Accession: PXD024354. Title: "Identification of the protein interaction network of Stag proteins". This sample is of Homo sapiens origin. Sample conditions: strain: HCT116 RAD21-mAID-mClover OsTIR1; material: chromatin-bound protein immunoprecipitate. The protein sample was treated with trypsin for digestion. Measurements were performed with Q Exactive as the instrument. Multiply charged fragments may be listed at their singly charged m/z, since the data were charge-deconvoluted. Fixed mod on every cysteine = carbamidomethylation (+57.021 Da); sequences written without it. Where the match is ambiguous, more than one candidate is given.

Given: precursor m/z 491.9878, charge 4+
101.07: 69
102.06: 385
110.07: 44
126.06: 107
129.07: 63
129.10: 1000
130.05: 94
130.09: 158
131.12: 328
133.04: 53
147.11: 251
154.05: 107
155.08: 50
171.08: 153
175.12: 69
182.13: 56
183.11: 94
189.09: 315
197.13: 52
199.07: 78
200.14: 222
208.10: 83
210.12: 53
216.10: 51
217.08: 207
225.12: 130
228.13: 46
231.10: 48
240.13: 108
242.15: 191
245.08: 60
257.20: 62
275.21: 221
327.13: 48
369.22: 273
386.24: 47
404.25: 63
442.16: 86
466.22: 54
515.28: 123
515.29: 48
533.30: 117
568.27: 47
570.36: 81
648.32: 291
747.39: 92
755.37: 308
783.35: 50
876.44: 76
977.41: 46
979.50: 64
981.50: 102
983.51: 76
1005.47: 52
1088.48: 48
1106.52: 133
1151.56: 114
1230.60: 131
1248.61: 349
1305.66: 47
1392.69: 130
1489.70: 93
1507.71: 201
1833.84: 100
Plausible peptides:
  LQSEDSAKTEEVDEEKK	almost certain
PTMs: none | Formula: C80H133N21O36 | Error: -0.1 ppm | Share of listed intensity explained: 47% | Bonds covered: 13 of 16 | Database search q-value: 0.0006 | From protein: Tyrosine-protein kinase BAZ1B (BAZ1B, Q9UIG0) | Protein's organism: Homo sapiens | Measured neutral mass: 1963.922 Da | Order not fixed by the main ion series: L1-Q2, S3-E4, A7-K8
Assignments: 101.07 = immonium Q, 102.06 = immonium E, 129.10 = y1-H2O, 130.09 = y1-NH3, 147.11 = y1, 225.12 = b2-NH3, 242.15 = b2, 257.20 = y2-H2O, 275.21 = y2, 386.24 = y3-H2O, 404.25 = y3, 515.28 = y4-H2O, 533.30 = y4, 648.32 = y5, 747.39 = y6, 876.44 = y7, 1005.47 = y8, 1106.52 = y9, 1305.66 = y11, 1392.69 = y12, 1489.70 = y13-H2O, 1507.71 = y13, 1833.84 = y16-H2O